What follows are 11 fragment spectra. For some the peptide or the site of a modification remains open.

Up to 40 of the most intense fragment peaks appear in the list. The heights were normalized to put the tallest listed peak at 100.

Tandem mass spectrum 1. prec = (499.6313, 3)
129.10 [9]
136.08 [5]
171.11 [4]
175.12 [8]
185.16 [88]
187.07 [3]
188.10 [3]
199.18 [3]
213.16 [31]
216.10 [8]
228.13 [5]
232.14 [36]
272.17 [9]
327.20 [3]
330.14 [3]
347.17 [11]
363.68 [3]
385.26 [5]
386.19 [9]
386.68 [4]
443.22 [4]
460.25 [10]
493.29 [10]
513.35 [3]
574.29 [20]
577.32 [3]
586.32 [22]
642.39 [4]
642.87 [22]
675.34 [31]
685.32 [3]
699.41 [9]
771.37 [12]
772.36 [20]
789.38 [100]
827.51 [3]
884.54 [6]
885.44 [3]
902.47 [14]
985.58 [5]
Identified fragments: 171.11 [int(LG)] | 175.12 [y1] | 185.16 [a2] | 187.07 [int(GE)] | 213.16 [b2] | 272.17 [y2] | 385.26 [y3] | 493.29 [y8++] | 513.35 [y4] | 577.32 [y10-H2O++] | 586.32 [y10++] | 642.39 [y5] | 642.87 [y11++] | 699.41 [y12++] | 827.51 [y6] | 884.54 [y7] | 985.58 [y8]
Best hit: VLLGETGK[+57.0215]EKLPR
Confidence in the match: likely
Competing matches: VLLGETGKE[+57.0215]KLPR (unlikely)
Positional isomers that this scan does not fully resolve.

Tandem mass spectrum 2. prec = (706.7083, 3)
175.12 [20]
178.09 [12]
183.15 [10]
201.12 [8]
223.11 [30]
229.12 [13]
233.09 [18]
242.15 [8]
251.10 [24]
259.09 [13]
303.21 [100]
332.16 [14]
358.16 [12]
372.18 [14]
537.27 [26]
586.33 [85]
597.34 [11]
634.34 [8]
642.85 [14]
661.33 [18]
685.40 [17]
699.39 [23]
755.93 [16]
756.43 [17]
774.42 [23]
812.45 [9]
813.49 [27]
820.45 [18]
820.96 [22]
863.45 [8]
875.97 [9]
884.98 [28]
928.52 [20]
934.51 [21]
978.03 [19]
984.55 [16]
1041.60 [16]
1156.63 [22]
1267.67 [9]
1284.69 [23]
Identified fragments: 201.12 [y2-NH3] | 242.15 [b2] | 661.33 [y5] | 774.42 [y6] | 984.55 [y8]
Best hit: QLLQN[+0.9840]PPAGVDPIIWEQAK
Confidence in the match: unlikely
Competing matches: QLLQNPPAGVDPIIWEQAK as its M+1 isotope (unlikely)
The extra dalton could be deamidation or an isotope peak.

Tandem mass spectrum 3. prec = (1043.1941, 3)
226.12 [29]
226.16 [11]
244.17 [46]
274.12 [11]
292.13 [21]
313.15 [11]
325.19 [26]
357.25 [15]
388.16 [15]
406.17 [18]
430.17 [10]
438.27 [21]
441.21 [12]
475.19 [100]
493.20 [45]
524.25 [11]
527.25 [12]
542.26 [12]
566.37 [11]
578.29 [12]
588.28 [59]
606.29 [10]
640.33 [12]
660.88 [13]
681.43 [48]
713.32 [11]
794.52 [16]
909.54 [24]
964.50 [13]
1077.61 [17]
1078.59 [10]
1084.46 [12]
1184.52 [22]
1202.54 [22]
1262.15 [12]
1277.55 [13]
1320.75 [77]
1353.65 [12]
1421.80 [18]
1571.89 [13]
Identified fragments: 226.12 [int(PQ)] | 226.16 [y2-H2O] | 244.17 [y2] | 274.12 [b2-H2O] | 292.13 [b2] | 313.15 [int(PQS)] | 325.19 [int(PQV)] | 357.25 [y3] | 388.16 [b3-H2O] | 406.17 [b3] | 438.27 [int(LPQV)] | 441.21 [int(PQSQ)] | 475.19 [b4-H2O] | 493.20 [b4] | 527.25 [int(PTNVD)] | 542.26 [int(PQSQT)] | 578.29 [a5] | 588.28 [b5-H2O] | 606.29 [b5] | 640.33 [int(PTNVDL)] | 660.88 [y12++] | 681.43 [y6] | 794.52 [y7] | 909.54 [y8] | 1320.75 [y12] | 1421.80 [y13]
Best hit: [+57.0215]-FSNSIPQSQTGNSETATPTNVDLPQVIPK
Confidence in the match: possible

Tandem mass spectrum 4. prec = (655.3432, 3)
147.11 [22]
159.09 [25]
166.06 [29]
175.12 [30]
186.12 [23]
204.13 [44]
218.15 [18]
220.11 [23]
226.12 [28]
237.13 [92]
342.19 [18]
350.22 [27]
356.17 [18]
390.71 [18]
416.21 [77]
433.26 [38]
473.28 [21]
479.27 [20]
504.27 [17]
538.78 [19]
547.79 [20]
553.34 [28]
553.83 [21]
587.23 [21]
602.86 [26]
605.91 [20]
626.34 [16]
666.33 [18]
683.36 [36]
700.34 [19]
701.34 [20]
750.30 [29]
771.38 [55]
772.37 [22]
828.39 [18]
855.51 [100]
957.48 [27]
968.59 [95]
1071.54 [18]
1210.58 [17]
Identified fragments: 147.11 [y1] | 186.12 [y2-H2O] | 204.13 [y2] | 342.19 [b6++] | 356.17 [int(AFH)] | 390.71 [b7++] | 416.21 [y4] | 479.27 [b4] | 504.27 [b9++] | 538.78 [b10-H2O++] | 547.79 [b10++] | 626.34 [b5] | 666.33 [b6-NH3] | 683.36 [b6] | 700.34 [y6] | 771.38 [y7] | 957.48 [y9]
Best hit: [+57.0215]-VKGHFGPINSVAFHPDGK
Confidence in the match: possible
Competing matches: VKGH[+57.0215]FGPINSVAFHPDGK (unlikely); VK[+57.0215]GHFGPINSVAFHPDGK (unlikely)
Positional isomers that this scan does not fully resolve.

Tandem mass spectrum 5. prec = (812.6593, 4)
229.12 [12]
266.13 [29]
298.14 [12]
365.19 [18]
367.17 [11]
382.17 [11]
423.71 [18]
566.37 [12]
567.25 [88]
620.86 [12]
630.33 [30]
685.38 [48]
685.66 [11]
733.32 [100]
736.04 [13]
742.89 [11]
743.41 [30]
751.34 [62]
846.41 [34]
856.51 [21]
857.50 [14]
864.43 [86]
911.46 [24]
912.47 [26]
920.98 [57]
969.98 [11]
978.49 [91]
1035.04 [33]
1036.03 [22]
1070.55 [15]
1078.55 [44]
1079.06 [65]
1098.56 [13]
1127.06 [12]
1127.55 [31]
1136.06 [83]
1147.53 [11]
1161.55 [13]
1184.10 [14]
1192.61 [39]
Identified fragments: 229.12 [int(LD)] | 266.13 [b2] | 365.19 [b3] | 367.17 [b7-H2O++] | 423.71 [b8-H2O++] | 567.25 [b5] | 620.86 [y10++] | 630.33 [y5] | 685.38 [y11++] | 733.32 [b7-H2O] | 742.89 [y12++] | 743.41 [y6] | 751.34 [b7] | 846.41 [b8-H2O] | 864.43 [b8] | 911.46 [b24+++] | 912.47 [y15-NH3++] | 920.98 [y15++] | 969.98 [y16-NH3++] | 978.49 [y16++] | 1035.04 [y17++] | 1078.55 [y18++] | 1079.06 [y18++ isotope] | 1127.06 [y19-H2O++] | 1127.55 [y19-NH3++] | 1136.06 [y19++] | 1161.55 [b11-H2O] | 1184.10 [y20-NH3++] | 1192.61 [y20++]
Best hit: [+57.0215]-HAVSDPSILDSLDLNEDEREVLINNINR
Confidence in the match: possible
Competing matches: H[+57.0215]AVSDPSILDSLDLNEDEREVLINNINR (unlikely)
Positional isomers that this scan does not fully resolve.

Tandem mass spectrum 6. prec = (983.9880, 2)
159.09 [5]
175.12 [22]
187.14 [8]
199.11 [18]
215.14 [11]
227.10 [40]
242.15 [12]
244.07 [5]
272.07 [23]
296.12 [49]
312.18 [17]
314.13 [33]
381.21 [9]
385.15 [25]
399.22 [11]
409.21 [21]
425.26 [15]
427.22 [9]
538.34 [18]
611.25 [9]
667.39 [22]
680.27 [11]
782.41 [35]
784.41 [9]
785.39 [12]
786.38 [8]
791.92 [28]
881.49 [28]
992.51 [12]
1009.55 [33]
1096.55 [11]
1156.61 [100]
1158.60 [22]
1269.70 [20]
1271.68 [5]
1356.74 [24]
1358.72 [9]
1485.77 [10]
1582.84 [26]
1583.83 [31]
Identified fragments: 175.12 [y1] | 199.11 [int(PE-CO)] | 227.10 [int(PE)] | 244.07 [a2] | 272.07 [b2] | 296.12 [int(PES-H2O)] | 312.18 [y2] | 314.13 [int(PES)] | 385.15 [b3] | 425.26 [y3] | 427.22 [int(LPES)] | 538.34 [y4] | 611.25 [b5] | 667.39 [y5] | 680.27 [b6-H2O] | 782.41 [y6] | 791.92 [y13++] | 881.49 [y7] | 992.51 [y8-NH3] | 1009.55 [y8] | 1156.61 [y9] | 1269.70 [y10] | 1356.74 [y11] | 1485.77 [y12] | 1582.84 [y13] | 1583.83 [y13 isotope]
Best hit: C[+57.0215]Q[-17.0265]LPESIFQVDELLHR
Confidence in the match: likely

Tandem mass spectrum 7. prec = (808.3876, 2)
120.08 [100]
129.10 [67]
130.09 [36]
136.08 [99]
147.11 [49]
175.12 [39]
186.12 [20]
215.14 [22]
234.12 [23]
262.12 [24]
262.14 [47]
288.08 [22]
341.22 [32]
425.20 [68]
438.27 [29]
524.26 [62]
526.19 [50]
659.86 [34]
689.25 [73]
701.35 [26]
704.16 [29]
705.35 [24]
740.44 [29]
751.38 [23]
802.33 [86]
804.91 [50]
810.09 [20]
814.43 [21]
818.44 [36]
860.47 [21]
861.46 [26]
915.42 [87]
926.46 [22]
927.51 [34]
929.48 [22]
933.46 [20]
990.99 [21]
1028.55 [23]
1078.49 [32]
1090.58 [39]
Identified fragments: 129.10 [y1-H2O] | 130.09 [y1-NH3] | 136.08 [immonium Y] | 147.11 [y1] | 262.14 [y2] | 288.08 [b2] | 425.20 [y3] | 526.19 [b4] | 689.25 [b5] | 701.35 [y5] | 802.33 [b6] | 814.43 [y6] | 915.42 [b7] | 927.51 [y7] | 1078.49 [b8] | 1090.58 [y8]
Best hit: DD[+57.0215]THYLLYIYDK
Confidence in the match: unlikely
Competing matches: D[+57.0215]DTHYLLYIYDK (unlikely); [+57.0215]-DDTHYLLYIYDK (unlikely); DDTH[+57.0215]YLLYIYDK (unlikely)
Positional isomers that this scan does not fully resolve.

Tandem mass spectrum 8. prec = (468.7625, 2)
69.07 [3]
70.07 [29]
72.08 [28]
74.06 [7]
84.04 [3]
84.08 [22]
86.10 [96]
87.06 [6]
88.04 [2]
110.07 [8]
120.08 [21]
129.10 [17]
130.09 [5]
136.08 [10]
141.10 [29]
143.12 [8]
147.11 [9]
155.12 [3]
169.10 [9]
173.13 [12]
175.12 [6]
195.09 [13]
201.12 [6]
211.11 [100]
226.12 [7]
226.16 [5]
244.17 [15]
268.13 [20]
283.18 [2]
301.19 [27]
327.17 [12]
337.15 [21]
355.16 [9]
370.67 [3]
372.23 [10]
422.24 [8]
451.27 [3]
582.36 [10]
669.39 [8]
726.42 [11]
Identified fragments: 70.07 [immonium P] | 84.08 [immonium K-NH3] | 86.10 [immonium L/I] | 129.10 [y1-H2O] | 130.09 [y1-NH3] | 141.10 [int(PA-CO)] | 147.11 [y1] | 169.10 [int(PA)] | 173.13 [int(SI-CO)] | 201.12 [int(SI)] | 211.11 [b2] | 226.12 [int(PAG)] | 226.16 [y2-H2O] | 244.17 [y2] | 268.13 [b3] | 283.18 [y3-H2O] | 301.19 [y3] | 327.17 [a4] | 337.15 [b4-H2O] | 355.16 [b4] | 372.23 [y4] | 582.36 [y6] | 669.39 [y7] | 726.42 [y8]
Best hit: IN[-17.0265]GSIPAGPK
Confidence in the match: likely

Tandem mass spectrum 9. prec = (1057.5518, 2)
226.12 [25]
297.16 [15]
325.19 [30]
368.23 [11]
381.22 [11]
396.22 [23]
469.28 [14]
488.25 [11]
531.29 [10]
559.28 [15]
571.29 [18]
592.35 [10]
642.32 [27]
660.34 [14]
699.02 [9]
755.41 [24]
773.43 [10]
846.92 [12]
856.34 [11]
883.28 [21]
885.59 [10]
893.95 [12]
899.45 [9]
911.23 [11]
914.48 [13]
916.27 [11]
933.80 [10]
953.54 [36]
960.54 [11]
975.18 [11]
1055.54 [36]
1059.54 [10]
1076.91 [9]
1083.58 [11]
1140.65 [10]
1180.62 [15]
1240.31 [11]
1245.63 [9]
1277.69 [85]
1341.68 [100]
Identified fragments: 297.16 [b3] | 325.19 [int(PQV)] | 368.23 [a4] | 396.22 [b4] | 488.25 [int(PQVY)] | 531.29 [a5] | 559.28 [b5] | 642.32 [b6-H2O] | 660.34 [b6] | 755.41 [b7-H2O] | 773.43 [b7] | 1083.58 [y9-CH4SO] | 1277.69 [y11-CH4SO] | 1341.68 [y11]
Best hit: APQVYTIPPPKEQM[+15.9949]AK[+57.0215]DK
Confidence in the match: unlikely
Competing matches: APQVYTIPPPK[+57.0215]EQM[+15.9949]AKDK (unlikely); APQVYTIPPPKEQM[+15.9949]AKD[+57.0215]K (unlikely); APQVYTIPPPKE[+57.0215]QM[+15.9949]AKDK (unlikely)
Positional isomers that this scan does not fully resolve.

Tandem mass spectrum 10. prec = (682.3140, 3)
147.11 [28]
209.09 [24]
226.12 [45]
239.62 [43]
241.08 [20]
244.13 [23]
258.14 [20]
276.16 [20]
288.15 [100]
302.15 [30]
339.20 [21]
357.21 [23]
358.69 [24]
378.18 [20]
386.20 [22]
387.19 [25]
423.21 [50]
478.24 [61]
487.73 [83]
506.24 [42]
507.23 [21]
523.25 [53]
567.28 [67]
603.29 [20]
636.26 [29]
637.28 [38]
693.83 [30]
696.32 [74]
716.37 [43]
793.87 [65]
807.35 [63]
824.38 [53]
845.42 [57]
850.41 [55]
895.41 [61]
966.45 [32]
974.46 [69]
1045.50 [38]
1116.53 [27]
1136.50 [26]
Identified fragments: 147.11 [y1] | 258.14 [y2-H2O] | 276.16 [y2] | 386.20 [y3-H2O] | 387.19 [y3-NH3] | 567.28 [y4] | 696.32 [y5] | 807.35 [y6-NH3] | 824.38 [y6] | 895.41 [y7] | 966.45 [y8]
Best hit: DHAM[+57.0215]VPLEEAAQEYQEK
Confidence in the match: unlikely
Competing matches: DH[+57.0215]AMVPLEEAAQEYQEK (unlikely); [+57.0215]-DHAMVPLEEAAQEYQEK (unlikely)
Positional isomers that this scan does not fully resolve.

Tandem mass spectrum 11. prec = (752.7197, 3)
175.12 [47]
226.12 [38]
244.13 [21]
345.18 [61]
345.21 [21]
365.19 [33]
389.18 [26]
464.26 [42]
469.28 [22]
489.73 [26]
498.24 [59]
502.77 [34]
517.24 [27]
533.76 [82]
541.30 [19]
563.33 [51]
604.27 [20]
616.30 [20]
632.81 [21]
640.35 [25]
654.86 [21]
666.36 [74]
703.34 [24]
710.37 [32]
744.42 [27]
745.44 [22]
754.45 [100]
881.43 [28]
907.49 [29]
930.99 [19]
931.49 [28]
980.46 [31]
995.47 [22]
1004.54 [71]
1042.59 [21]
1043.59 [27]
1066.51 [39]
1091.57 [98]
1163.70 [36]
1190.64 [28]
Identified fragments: 365.19 [b3] | 389.18 [int(PYQ)] | 464.26 [b4] | 469.28 [int(QQVI)] | 489.73 [b9-NH3++] | 498.24 [b9++] | 502.77 [y8++] | 517.24 [int(PYQQ)] | 533.76 [b10++] | 563.33 [b5] | 710.37 [b6] | 744.42 [y6] | 881.43 [b8] | 907.49 [y7] | 995.47 [b9] | 1004.54 [y8] | 1066.51 [b10] | 1091.57 [y9] | 1190.64 [y10]
Best hit: [+57.0215]-LGHVVM[+15.9949]GNNAVSPYQQVIEK
Confidence in the match: possible
Competing matches: LGH[+57.0215]VVM[+15.9949]GNNAVSPYQQVIEK (unlikely)
Positional isomers that this scan does not fully resolve.

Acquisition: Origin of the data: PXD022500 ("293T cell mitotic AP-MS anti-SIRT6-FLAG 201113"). The sample material stems from Homo sapiens. Sample conditions: strain: HEK293T; material: cells; treatment: paclitaxel (mitotic arrest); time: mitosis; medium: DMEM with 10% fetal bovine serum; extract: anti-FLAG immunoprecipitation, in-gel digest. Peptides were generated by digestion with trypsin. Spectra were recorded on Q Exactive HF using HCD fragmentation.